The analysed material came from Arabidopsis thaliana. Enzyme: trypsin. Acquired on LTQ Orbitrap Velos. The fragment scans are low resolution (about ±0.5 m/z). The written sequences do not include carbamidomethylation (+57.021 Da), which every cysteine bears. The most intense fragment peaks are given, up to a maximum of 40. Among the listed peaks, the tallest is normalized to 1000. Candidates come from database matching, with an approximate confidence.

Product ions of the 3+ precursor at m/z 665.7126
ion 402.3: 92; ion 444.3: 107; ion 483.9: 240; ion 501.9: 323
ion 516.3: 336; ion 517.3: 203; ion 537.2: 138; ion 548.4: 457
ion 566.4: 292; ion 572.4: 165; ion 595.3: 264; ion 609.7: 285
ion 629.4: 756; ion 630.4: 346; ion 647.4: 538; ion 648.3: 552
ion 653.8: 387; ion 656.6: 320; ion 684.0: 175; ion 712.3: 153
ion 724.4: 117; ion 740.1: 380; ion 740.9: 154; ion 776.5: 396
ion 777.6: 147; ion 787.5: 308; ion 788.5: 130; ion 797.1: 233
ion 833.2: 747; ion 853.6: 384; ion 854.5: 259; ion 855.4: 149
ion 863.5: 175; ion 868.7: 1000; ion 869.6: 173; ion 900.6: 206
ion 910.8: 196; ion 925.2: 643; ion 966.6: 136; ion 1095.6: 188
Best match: [+42.0106]-RNVQALEIELQSQLALK
How sure: probable, 85%
Mods: acetylation on the N-terminus
Molecular formula: C87H151N25O28
Calculated monoisotopic mass: 1994.1160 Da
Error: -0.0 ppm
Matched intensity: 47%
Source protein: Keratin, type I cytoskeletal 10 (KRT10, P13645)
Location: 370-386
Measured neutral mass: 1994.116 Da
Residues the ladder does not order: R1-L6, Q11-S12
Ions assigned: b15++ = 868.7, b14++ = 833.2, b16++ = 925.2, b9++ = 548.4, b13++ = 776.5, b7+ = 853.6, y7+ = 787.5, b7+ M+1 = 854.5, b8++ = 483.9, y8+ = 900.6, b9+ = 1095.6, y12-H2O++ = 684.0, y5+ = 572.4, b12++ = 712.3, b8+ = 966.6, y7+ M+1 = 788.5, b6+ = 724.4, y4+ = 444.3